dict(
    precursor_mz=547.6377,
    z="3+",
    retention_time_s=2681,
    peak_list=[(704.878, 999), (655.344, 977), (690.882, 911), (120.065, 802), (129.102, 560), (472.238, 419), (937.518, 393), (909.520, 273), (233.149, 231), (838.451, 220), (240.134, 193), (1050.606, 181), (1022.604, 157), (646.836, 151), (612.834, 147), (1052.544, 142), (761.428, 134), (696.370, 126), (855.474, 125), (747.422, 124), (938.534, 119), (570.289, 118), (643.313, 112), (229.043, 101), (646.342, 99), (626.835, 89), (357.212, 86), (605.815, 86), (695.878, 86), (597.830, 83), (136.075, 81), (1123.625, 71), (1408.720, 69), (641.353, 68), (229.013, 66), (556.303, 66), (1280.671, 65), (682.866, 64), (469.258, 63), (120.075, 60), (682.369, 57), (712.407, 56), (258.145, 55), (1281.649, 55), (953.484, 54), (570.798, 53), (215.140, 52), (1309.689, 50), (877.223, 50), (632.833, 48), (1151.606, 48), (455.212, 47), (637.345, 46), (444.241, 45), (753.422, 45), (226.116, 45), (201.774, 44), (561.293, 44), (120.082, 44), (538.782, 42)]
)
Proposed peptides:
1. KEVDPQGQRTIGVIT, confident, 99%
Modified residues: none | Calculated monoisotopic mass: 1639.8893 Da | Mass error: +1.2 ppm | Source protein: Dynamin-1 (DNM1, Q05193)
Ion assignments:
- y1, 120.065
- y2-H2O, 215.140
- int. PQ, 226.116
- y2, 233.149
- b2-H2O, 240.134
- b2, 258.145
- b3, 357.212
- b4-NH3, 455.212
- b4, 472.238
- b10-H2O 2+, 561.293
- b10 2+, 570.289
- b11 2+, 626.835
- b12-H2O 2+, 646.342
- b12-NH3 2+, 646.836
- b12 2+, 655.344
- b13-H2O 2+, 695.878
- b13-NH3 2+, 696.370
- b13 2+, 704.878
- b14 2+, 761.428
- b12, 1309.689

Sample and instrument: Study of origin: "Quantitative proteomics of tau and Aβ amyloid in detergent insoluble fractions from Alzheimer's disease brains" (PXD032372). Taxonomy: Homo sapiens. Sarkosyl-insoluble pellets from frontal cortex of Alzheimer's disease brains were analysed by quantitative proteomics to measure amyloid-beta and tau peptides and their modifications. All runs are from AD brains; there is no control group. The sample: material: frontal cortex; clinical group: Alzheimer's disease. The proteins were cleaved with Lys-N. Data were collected with HCD fragmentation on Orbitrap Eclipse.